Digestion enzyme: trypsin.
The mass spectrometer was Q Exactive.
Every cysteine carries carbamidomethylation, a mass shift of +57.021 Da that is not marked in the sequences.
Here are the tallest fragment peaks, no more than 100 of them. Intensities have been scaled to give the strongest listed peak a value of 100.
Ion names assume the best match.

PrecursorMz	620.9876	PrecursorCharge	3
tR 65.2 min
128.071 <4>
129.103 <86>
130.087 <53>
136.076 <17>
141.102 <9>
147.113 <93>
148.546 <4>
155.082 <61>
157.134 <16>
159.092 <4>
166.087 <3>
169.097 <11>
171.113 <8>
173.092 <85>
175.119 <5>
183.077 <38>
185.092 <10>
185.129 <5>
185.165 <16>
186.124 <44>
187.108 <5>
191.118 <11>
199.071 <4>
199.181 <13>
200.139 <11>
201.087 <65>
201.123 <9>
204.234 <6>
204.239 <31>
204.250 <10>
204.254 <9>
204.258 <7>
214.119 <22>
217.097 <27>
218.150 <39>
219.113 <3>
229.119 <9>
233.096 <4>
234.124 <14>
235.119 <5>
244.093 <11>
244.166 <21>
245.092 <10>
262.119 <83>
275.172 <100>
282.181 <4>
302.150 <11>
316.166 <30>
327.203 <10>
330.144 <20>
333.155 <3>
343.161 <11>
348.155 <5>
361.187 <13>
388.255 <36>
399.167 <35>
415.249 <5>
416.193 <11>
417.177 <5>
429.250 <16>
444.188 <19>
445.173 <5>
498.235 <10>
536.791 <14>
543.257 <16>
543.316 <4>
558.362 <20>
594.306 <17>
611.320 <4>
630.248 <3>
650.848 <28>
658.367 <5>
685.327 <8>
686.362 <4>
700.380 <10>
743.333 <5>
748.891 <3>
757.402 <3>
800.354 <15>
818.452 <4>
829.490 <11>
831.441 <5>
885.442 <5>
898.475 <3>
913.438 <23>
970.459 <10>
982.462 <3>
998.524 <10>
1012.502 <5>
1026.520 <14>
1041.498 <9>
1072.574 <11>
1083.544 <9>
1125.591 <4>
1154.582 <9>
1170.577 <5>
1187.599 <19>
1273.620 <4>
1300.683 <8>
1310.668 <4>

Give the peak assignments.
* 147.113 = y1 +K
* 218.150 = y2 +A
* 275.172 = y3 +G
* 388.255 = y4 +I
* 558.362 = y6 +GI
* 829.490 = y8 +RD
* 415.249 = y8^2
* 1072.574 = y10 +QD
* 536.791 = y10^2
* 1187.599 = y11 +D
* 594.306 = y11^2
* 1300.683 = y12 +I
* 650.848 = y12^2
* 700.380 = y13^2 +V
* 757.402 = y14^2 +N
* 201.087 = b2 +EA
* 348.155 = b3 +F
* 129.103 = y1-18
* 130.087 = y1-17
* 200.139 = y2-18
* 201.123 = y2-17
* 748.891 = y14-17^2
* 183.077 = b2-18
* 330.144 = b3-18
* 444.188 = b4-18
* 445.173 = b4-17
* 543.257 = b5-18
* 173.092 = a2
* 171.113 = internal GI
* 186.124 = internal NV-28
* 191.118 = internal AF-28
* 214.119 = internal NV
* 219.113 = internal AF
* 229.119 = internal ID
* 234.124 = internal FN-28
* 244.093 = internal DQ
* 262.119 = internal FN
* 327.203 = internal NVI
* 333.155 = internal AFN
* 361.187 = internal FNV

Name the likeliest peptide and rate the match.
EAFNVIDQDRDGIIGAK
Confidence: 0.99

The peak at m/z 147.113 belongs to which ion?
m/z 147.113 is assigned as y1, that is, the last residue (K), charge 1+.

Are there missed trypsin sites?
1, namely after R10.

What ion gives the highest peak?
Assignment for m/z 275.172: y3, i.e. the last 3 residues (GAK), charge 1+.